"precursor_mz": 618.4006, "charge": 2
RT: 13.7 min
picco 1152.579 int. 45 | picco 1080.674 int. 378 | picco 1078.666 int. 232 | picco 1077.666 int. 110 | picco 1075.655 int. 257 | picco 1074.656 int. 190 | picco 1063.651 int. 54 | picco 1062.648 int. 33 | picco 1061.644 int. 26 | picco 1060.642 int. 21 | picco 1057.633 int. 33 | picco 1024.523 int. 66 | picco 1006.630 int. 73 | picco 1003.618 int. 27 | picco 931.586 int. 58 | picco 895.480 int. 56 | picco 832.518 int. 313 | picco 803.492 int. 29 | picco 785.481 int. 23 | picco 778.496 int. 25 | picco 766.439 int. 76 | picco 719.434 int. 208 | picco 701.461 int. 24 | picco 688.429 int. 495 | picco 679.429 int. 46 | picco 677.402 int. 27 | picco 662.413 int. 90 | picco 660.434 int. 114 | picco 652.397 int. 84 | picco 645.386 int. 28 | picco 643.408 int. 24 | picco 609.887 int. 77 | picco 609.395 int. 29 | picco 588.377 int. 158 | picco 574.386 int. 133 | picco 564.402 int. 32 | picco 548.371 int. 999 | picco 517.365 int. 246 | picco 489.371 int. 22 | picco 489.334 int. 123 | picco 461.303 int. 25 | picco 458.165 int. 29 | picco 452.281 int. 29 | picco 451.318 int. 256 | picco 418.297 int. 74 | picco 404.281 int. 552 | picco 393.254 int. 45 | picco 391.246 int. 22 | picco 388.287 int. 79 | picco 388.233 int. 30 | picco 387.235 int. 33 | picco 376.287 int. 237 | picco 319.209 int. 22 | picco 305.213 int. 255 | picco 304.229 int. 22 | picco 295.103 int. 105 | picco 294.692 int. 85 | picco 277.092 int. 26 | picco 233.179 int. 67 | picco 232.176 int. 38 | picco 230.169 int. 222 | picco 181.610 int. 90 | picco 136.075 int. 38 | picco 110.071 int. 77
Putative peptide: (tmtpro)-VGLGGPK(tmtpro) 0.55; (tmtpro)-VGGLGPK(tmtpro) 0.05
Two adjacent residues could be the other way round.
Measured neutral mass: 1234.787 Da
Peak assignments (first sequence): 305.21 whole tag, 376.29 a1, 404.28 b1, 451.32 y1, 461.30 b2, 548.37 y2, 574.39 b3, 609.40 precursor-18(2+), 609.89 precursor-17(2+), 645.39 y4-17, 660.43 a5, 662.41 y4, 688.43 b5, 785.48 b6, 832.52 y6
Further peaks fit a co-eluting peptide: (tmtpro)-LAYNEEQIHK(tmtpro) (3+, m/z 618.35): 489.33 b2, 588.38 y2, 652.40 b3, 701.46 y3, 766.44 b4, 895.48 b5, 1024.52 b6, 1152.58 b7

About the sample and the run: Source species: Homo sapiens. Sample conditions: material: Merkel cell carcinoma cells. The proteins were cleaved with trypsin. Spectra were acquired by HCD fragmentation; the instrument was Orbitrap Eclipse.